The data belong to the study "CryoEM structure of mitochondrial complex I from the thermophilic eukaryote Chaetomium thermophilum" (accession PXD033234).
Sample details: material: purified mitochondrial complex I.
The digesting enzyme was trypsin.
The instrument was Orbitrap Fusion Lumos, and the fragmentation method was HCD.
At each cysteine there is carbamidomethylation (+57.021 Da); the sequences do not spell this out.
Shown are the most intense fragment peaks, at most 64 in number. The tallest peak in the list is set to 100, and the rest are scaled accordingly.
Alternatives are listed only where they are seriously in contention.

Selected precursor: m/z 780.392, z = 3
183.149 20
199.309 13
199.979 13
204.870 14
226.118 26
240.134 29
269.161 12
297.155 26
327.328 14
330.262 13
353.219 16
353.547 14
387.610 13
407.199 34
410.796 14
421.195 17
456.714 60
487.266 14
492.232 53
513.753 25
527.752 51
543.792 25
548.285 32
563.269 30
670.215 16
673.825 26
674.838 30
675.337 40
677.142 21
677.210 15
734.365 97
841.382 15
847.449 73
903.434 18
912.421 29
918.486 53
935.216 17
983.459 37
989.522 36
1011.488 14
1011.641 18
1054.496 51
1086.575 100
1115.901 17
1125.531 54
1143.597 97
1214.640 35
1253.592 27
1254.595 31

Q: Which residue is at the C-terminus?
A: Arginine, i.e. R.

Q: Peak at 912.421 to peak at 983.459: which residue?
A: Here the gap is 71.038, a match for alanine (A) with its residue mass of 71.037.

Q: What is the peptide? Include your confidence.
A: PSDYAHGLAAAAAGPAALWLMER
ID confidence: 0.99
Alternative assignments: none in contention

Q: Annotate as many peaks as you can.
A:
mz,ion
226.118,int. AGP
240.134,int. PAA
297.155,int. AAGP
353.219,int. PAAL
421.195,b8^2+
456.714,b9^2+
492.232,b10^2+
527.752,b11^2+
543.792,y9^2+
548.285,y4
563.269,b12^2+
734.365,y5
841.382,b8
847.449,y6
912.421,b9
918.486,y7
983.459,b10
989.522,y8
1054.496,b11
1086.575,y9
1125.531,b12
1143.597,y10
1214.640,y11
1253.592,b14
1254.595,b14 iso1

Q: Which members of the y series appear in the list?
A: y4, y5, y6, y7, y8, y9, y10 and y11.

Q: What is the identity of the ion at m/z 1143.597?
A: m/z 1143.597 is identified as y10, representing the last 10 residues (GPAALWLMER), charge 1+.

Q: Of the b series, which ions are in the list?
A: b8, b9, b10, b11, b12 and b14.